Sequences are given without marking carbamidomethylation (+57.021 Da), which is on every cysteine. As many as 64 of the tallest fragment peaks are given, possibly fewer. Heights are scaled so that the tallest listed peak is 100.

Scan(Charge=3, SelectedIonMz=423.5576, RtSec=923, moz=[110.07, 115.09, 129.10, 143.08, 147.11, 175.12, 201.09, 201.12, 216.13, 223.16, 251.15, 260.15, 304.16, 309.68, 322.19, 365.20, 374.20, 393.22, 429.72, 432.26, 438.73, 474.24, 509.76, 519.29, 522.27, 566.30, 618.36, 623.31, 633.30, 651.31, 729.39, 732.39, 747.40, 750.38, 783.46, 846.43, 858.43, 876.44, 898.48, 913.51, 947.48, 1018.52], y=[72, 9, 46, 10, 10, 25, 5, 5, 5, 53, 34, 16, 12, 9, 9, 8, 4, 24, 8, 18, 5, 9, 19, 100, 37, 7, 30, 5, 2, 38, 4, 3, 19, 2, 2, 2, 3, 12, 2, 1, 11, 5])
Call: HIAAEEVSKER (very high, 99%)
PTMs: none | Chemical formula: C53H89N17O19 | Monoisotopic mass: 1267.6521 Da | Precursor error: -0.9 ppm | Bonds covered: 10 of 10 | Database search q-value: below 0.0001 | Taxon: Homo sapiens
Fragment annotation: 110.07 (immonium H), 115.09 (AA-CO internal), 143.08 (AA internal), 175.12 (y1), 201.09 (AE internal), 216.13 (SK internal), 223.16 (a2), 251.15 (b2), 260.15 (y4++), 304.16 (y2), 309.68 (y5++), 322.19 (b3), 365.20 (y6-H2O++), 374.20 (y6++), 393.22 (b4), 429.72 (y7-H2O++), 432.26 (y3), 438.73 (y7++), 474.24 (y8++), 509.76 (y9++), 519.29 (y4), 522.27 (b5), 566.30 (y10++), 618.36 (y5), 623.31 (a6), 633.30 (b6-H2O), 651.31 (b6), 729.39 (y6-H2O), 747.40 (y6), 750.38 (b7), 858.43 (y7-H2O), 876.44 (y7), 947.48 (y8), 1018.52 (y9)

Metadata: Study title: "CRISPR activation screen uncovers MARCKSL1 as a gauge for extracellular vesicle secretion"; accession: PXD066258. Sampled organism(s): Homo sapiens. Enzyme: trypsin. How were the ions fragmented? By HCD.